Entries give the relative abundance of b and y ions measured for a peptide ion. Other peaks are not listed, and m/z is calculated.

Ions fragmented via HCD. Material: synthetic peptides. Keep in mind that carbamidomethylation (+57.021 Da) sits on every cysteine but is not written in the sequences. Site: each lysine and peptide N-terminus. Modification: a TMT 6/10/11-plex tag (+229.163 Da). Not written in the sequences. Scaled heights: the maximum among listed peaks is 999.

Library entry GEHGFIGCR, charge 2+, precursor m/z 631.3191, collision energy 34
    175.119 [889] [y1]
    287.192 [220] [b1]
    305.661 [340] [b4^2]
    379.195 [519] [b5^2]
    392.171 [280] [y3]
    416.234 [949] [b2]
    435.737 [390] [b6^2]
    464.248 [180] [b7^2]
    488.227 [170] [y8^2]
    505.255 [220] [y4]
    544.263 [190] [b8^2]
    553.293 [500] [b3]
    610.315 [529] [b4]
    709.345 [739] [y6]
    757.383 [859] [b5]
    846.404 [999] [y7]
    870.467 [509] [b6]
    927.489 [320] [b7]
    1087.519 [360] [b8]

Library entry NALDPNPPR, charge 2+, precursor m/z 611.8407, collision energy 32
    175.119 [10] [y1]
    344.213 [30] [b1]
    369.224 [50] [y3]
    415.250 [40] [b2]
    528.334 [40] [b3]
    580.320 [999] [y5]
    643.361 [839] [b4]
    808.431 [10] [y7]
    854.457 [90] [b6]
    879.468 [20] [y8]

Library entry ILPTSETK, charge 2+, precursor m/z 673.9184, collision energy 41
    343.254 [999] [b1]
    376.276 [210] [y1]
    446.253 [30] [y6^2]
    456.338 [519] [b2]
    477.323 [260] [y2]
    606.366 [80] [y3]
    654.439 [30] [b4]
    693.398 [190] [y4]
    741.471 [20] [b5]
    794.446 [120] [y5]
    870.513 [40] [b6]
    891.498 [769] [y6]
    1004.583 [240] [y7]

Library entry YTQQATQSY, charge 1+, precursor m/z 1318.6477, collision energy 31
    393.234 [350] [b1]
    494.281 [330] [b2]
    622.340 [549] [b3]
    750.398 [999] [b4]
    821.435 [859] [b5]
    922.483 [519] [b6]
    1050.542 [500] [b7]
    1137.574 [260] [b8]